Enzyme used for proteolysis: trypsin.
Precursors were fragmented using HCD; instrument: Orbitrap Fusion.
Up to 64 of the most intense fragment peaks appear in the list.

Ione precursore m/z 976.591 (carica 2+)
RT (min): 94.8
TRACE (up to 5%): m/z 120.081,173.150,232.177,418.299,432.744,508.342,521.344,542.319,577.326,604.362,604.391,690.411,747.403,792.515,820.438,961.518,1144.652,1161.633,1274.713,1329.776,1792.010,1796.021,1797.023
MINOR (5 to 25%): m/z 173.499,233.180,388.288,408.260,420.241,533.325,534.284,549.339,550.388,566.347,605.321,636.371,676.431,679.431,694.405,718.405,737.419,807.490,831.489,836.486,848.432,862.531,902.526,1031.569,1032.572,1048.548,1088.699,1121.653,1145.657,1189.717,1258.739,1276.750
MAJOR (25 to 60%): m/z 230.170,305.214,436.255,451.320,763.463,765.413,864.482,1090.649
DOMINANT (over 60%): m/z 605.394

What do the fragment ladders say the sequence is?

In neutral form, the 2+ precursor at m/z 976.591 has a mass of 1951.167 Da.

We read the y series from the C-terminus, starting from water plus a proton (19.018):
y1 451.320: +432.302 = K(+304.21)
y2 508.342: +57.022 = G
y3 605.394: +97.052 = P
y4 676.431: +71.037 = A
y5 763.463: +87.032 = S
y6 862.531: +99.068 = V
y8 1088.699: +226.168 = possibly L/I + L/I
MH+ minus the last y ion: 863.48 = an unread stretch

b-ion ladder, read starting at the N-terminus, from a single proton (1.007):
b1 436.255: +435.248 = M with the terminal +304.21
b2 549.339: +113.084 = L/I
b3 636.371: +87.032 = S
b4 765.413: +129.042 = E
b5 864.482: +99.069 = V
b7 1090.649: +226.167 = possibly L/I + L/I
b8 1189.717: +99.068 = V
b9 1276.750: +87.033 = S

Result: (tmtpro)-MLSEV[226.167]VSAPGK(tmtpro), incomplete where a mass is shown. Leu and Ile weigh the same, so both are written L.

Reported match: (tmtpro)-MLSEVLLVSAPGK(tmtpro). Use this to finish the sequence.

226.167 = LL (calculated 226.168)
Its calculated mass is 1951.167 Da, and the precursor gives 1951.167.

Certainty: very high, 99%
Interpreted peaks: 451.320: y1, 508.342: y2, 605.394: y3, 676.431: y4, 763.463: y5, 862.531: y6, 1088.699: y8, 436.255: b1, 549.339: b2, 636.371: b3, 765.413: b4, 864.482: b5, 1090.649: b7, 1189.717: b8, 1276.750: b9, 747.403: b4-H2O, 1258.739: b9-H2O, 1329.776: b10-H2O, 408.260: a1, 521.344: a2, 737.419: a4, 836.486: a5, 305.214: tag ion